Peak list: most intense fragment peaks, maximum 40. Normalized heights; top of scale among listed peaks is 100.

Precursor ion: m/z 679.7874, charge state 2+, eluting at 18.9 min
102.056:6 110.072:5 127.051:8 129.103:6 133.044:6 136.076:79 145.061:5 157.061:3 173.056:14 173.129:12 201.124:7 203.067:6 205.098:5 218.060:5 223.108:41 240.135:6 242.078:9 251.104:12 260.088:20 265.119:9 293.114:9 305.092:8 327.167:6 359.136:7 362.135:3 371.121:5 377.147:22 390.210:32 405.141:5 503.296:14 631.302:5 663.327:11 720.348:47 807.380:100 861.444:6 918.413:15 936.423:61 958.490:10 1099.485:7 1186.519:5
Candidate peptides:
- GDSYESGC(+57.02)LGRTG | 0.99
Mods: carbamidomethylation on C8; Formula: C53H83N17O23S; Theoretical neutral mass: 1357.5568 Da; Matched intensity: 82%; From protein: Transmembrane protein 50B (TMEM50B, P56557); Residues: 82-94; Observed mass: 1357.560 Da
Annotated peaks:
m/z 807.380: y8
m/z 136.076: immonium Y
m/z 936.423: y9
m/z 720.348: y7
m/z 223.108: internal SY-CO
m/z 390.210: y4
m/z 260.088: b3
m/z 918.413: y9-H2O
m/z 173.056: b2
m/z 503.296: y5
m/z 251.104: internal SY
m/z 663.327: y6
m/z 242.078: b3-H2O
m/z 265.119: internal YE-CO
m/z 293.114: internal YE
m/z 305.092: internal SGC(+57.02)
m/z 1099.485: y10
m/z 133.044: immonium C(cam)
m/z 203.067: internal DS
m/z 102.056: immonium E
m/z 405.141: b4-H2O
m/z 145.061: a2
m/z 218.060: internal GC(+57.02)
m/z 1186.519: y11

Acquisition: Sample source (organism): Homo sapiens. Sample details: strain: EBV-transformed B-lymphoblastoid cell line; material: cells; medium: RPMI with 10% fetal calf serum; extract: HLA-DQ bound peptides, anti-DQ affinity purification and acid elution; method: nano-LC C18, Q Exactive data-dependent acquisition, positive mode. For these spectra the fragmentation method was HCD.